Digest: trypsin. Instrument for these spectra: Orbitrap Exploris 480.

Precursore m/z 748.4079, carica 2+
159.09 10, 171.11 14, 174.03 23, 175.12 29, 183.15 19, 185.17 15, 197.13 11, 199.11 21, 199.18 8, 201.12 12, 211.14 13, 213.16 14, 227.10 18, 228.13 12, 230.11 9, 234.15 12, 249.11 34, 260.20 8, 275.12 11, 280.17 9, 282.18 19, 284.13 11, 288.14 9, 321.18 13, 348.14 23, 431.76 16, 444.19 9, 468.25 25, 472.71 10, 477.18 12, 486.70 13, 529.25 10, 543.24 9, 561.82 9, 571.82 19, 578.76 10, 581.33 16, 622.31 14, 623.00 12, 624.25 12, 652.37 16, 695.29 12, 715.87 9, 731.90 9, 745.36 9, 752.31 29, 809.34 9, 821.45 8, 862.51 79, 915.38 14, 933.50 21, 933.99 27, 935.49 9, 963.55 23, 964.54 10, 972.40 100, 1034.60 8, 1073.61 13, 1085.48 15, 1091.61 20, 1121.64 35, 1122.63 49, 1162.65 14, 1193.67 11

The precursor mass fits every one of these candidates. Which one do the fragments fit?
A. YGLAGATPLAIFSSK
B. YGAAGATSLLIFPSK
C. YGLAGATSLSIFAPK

A, which is YGLAGATPLAIFSSK. How many b and y ions does each candidate match? 11 for A, 1 for B and 6 for C.

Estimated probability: 90%
Annotated peaks:
m/z 230.11: int(GAT)
m/z 234.15: y2
m/z 282.18: int(PLA)
m/z 321.18: y3
m/z 431.76: y8 2+
m/z 468.25: y4
m/z 581.33: y5
m/z 652.37: y6
m/z 862.51: y8
m/z 963.55: y9
m/z 1034.60: y10
m/z 1073.61: y11-H2O
m/z 1091.61: y11
m/z 1162.65: y12